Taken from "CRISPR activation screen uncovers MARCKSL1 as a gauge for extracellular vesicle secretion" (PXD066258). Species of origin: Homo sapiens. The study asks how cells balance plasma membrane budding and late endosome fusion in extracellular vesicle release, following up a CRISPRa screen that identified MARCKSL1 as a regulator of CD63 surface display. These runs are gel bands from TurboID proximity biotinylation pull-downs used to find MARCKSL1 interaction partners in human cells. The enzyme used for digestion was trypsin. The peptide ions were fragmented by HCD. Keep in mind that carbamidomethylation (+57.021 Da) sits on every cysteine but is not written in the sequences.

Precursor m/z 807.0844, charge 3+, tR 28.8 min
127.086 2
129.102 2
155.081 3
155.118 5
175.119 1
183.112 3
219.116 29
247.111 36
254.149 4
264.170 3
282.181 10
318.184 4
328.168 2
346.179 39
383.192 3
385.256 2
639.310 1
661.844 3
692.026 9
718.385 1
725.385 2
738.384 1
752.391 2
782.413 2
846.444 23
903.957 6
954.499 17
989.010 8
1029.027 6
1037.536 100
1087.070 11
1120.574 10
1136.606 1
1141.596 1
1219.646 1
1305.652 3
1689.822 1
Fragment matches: 175.12 y(1), 385.26 y(3), 954.50 y(8), 661.84 y(11)^2+, 718.39 y(12)^2+, 782.41 y(13)^2+, 846.44 y(15)^2+, 903.96 y(16)^2+, 989.01 y(18)^2+, 1037.54 y(19)^2+, 692.03 y(19)^3+, 1087.07 y(20)^2+, 1136.61 y(21)^2+, 247.11 b(2), 346.18 b(3), 1305.65 y(11)-17, 1029.03 y(19)-17^2+, 183.11 b(2)-64, 282.18 b(3)-64, 328.17 b(3)-18, 219.12 a(2), 318.18 a(3), 127.09 internal PG-28, 155.08 internal PG, 254.15 internal VPG, 383.19 internal PGLD
Best match: M[Oxidation]VVPGLDGAQIPRDPSQQELPR [99%]
PTMs: oxidation on M1
Calculated monoisotopic mass: 2418.2325 Da
Matched intensity: 92%
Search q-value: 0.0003
Protein match: Fatty acid synthase (FASN, P49327)
Protein positions: 1159-1180
Species: Homo sapiens
Observed mass: 2418.231 Da